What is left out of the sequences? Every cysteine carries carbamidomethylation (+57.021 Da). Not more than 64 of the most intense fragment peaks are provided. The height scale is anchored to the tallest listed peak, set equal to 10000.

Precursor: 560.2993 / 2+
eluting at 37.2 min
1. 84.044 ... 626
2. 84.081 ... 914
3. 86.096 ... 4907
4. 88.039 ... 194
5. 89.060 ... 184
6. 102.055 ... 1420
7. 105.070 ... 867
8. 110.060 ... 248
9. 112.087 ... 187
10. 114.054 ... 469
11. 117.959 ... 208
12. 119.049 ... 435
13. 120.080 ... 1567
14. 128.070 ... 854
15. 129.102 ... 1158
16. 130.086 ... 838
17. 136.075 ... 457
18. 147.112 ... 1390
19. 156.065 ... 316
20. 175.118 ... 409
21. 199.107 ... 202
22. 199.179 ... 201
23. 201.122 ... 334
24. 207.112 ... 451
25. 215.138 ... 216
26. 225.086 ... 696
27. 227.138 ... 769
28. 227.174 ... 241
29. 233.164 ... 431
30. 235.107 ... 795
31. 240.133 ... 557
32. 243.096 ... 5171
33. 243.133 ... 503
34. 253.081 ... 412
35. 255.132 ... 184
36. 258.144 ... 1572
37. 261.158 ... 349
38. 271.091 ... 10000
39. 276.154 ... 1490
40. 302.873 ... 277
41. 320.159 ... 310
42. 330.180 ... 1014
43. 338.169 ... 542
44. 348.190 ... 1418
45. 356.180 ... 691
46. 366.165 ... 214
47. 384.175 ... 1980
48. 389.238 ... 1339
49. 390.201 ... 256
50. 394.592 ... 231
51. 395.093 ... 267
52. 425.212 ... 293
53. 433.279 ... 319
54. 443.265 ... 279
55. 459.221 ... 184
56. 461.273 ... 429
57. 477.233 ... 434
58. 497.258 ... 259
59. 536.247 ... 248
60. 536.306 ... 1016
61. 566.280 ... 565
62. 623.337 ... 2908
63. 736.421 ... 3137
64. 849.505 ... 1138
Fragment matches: Imm-E-H2O = 84.044 | Imm-K-NH3 = 84.081 | Imm-L/I = 86.096 | Imm-D = 88.039 | Imm-E = 102.055 | Imm-F = 120.080 | a1 = 128.070 | y1-H2O = 129.102 | y1-NH3 = 130.086 | y1 = 147.112 | b1 = 156.065 | internal IL-CO = 199.179 | internal LS = 201.122 | internal SF-CO = 207.112 | internal LE-CO = 215.138 | internal IL = 227.174 | internal FL-CO = 233.164 | internal SF = 235.107 | a2 = 243.096 | internal LE = 243.133 | b2-H2O = 253.081 | y2-H2O = 258.144 | internal FL = 261.158 | b2 = 271.091 | y2 = 276.154 | internal LSF-H2O = 330.180 | internal LSF = 348.190 | a3 = 356.180 | b3-H2O = 366.165 | b3 = 384.175 | y3 = 389.238 | internal FLE = 390.201 | internal ILSF = 461.273 | internal SFLE = 477.233 | b4 = 497.258 | y4 = 536.306 | b5-H2O = 566.280 | y5 = 623.337 | y6 = 736.421 | y7 = 849.505
Likeliest peptide: (+26.02)-EDILSFLEK
Reliability: 90%
PTMs: an acetaldehyde adduct on the N-terminus
Theoretical neutral mass: 1118.5859 Da
Mass error: -1.7 ppm
Share of listed intensity explained: 86%
Bond coverage: 8 of 8
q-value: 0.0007
Precursor neutral mass: 1118.584 Da
Residues the ladder does not order: none

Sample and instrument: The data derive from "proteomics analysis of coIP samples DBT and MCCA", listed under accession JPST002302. The sample is from Mus musculus. The sample: genotype: wild type; treatment: anti-DBT antibody pull-down. The proteins were cleaved with trypsin. Precursors were fragmented using HCD; instrument: Q Exactive.